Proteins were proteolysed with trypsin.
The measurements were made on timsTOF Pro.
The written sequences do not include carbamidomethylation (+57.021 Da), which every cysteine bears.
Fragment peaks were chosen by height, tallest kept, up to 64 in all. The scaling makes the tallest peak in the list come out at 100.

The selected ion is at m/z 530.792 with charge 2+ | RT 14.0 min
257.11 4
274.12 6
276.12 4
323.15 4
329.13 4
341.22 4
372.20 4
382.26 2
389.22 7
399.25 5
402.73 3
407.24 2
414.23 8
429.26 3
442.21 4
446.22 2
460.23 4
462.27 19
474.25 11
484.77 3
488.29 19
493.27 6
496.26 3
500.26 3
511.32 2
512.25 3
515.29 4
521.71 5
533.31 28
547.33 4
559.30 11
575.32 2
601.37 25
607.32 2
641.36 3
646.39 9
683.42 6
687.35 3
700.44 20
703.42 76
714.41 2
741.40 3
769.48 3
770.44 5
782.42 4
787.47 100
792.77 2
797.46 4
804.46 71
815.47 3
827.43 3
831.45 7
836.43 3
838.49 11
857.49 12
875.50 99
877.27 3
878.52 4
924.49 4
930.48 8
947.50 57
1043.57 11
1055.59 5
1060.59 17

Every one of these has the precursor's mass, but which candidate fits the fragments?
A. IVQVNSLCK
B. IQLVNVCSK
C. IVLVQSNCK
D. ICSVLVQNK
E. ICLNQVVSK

Choose D, ICSVLVQNK. Number of matched b and y ions: 4 for A, 3 for B, 2 for C, 8 for D and 5 for E.

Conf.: 90%
Labelled peaks:
b2	274.12
int. LVQ	341.22
y3	389.22
b4-H2O	442.21
y8^2	474.25
y4	488.29
y5	601.37
y6-NH3	683.42
y6	700.44
y7-NH3	770.44
b7-H2O	782.42
y7	787.47
y8-NH3	930.48
y8	947.50
parent	1060.59